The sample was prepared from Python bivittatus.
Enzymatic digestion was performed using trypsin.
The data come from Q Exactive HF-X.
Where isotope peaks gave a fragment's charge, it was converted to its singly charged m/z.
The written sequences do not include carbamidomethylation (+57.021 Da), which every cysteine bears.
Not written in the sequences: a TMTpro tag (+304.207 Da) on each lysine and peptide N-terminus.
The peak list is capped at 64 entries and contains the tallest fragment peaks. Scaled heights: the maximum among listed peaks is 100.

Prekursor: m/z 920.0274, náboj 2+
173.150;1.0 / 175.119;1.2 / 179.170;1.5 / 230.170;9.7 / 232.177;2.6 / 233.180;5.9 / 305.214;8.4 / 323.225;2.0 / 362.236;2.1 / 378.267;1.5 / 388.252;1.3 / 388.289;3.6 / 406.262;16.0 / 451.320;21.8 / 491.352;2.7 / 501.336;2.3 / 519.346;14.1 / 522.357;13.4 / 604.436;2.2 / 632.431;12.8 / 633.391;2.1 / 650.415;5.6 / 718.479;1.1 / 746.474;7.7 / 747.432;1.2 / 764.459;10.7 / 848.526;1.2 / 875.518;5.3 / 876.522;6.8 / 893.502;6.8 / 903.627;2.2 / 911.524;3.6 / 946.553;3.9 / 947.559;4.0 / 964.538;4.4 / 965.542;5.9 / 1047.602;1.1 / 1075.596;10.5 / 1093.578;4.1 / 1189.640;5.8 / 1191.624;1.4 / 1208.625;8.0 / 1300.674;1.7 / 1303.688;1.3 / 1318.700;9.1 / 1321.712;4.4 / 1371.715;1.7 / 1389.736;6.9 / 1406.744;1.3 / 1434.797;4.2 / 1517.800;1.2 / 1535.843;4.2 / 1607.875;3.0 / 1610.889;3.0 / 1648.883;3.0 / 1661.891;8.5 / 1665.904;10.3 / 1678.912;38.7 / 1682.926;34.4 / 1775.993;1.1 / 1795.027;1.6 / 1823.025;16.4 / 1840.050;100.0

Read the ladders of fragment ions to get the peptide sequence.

For the precursor at m/z 920.0274 in charge state 2+, the neutral mass is 1838.040 Da.

y fragments, read from the C-terminus, starting with one water and one proton (19.018):
y1 451.320: +432.302 = K(+304.21)
y2 522.357: +71.037 = A
y3 650.415: +128.058 = Q
y4 764.459: +114.044 = N
y5 893.502: +129.043 = E
y6 964.538: +71.036 = A
y7 1093.578: +129.040 = E
MH+ - last y ion: 745.47 = residues not identified by this step

The b ions, taken from the N-terminus, build up from a proton (1.007):
b1 406.262: +405.255 = T with the terminal +304.21
b2 519.346: +113.084 = L/I
b3 632.431: +113.085 = L/I
b4 746.474: +114.043 = N
b5 875.518: +129.044 = E
b6 946.553: +71.035 = A
b7 1075.596: +129.043 = E
b8 1189.640: +114.044 = N
From the final b ion to the full peptide (MH+, water subtracted): 631.40 = residues not identified by this step

The match is the peptide TLLNEAENQAK. Its calculated mass is 1838.039 Da. Note that the steps do not separate L from I.

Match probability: 99%
Explained peaks: y_1 at 451.32, y_2 at 522.36, y_3 at 650.42, y_4 at 764.46, y_5 at 893.50, y_6 at 964.54, y_7 at 1093.58, b_1 at 406.26, b_2 at 519.35, b_3 at 632.43, b_4 at 746.47, b_5 at 875.52, b_6 at 946.55, b_7 at 1075.60, b_8 at 1189.64, y_3-17 at 633.39, y_4-17 at 747.43, y_9-17 at 1303.69, b_2-18 at 501.34, b_9-17 at 1300.67, b_10-17 at 1371.72, a_1 at 378.27, a_2 at 491.35, a_3 at 604.44, a_4 at 718.48, a_7 at 1047.60, cleaved tag at 305.21, b_6 isotope at 947.56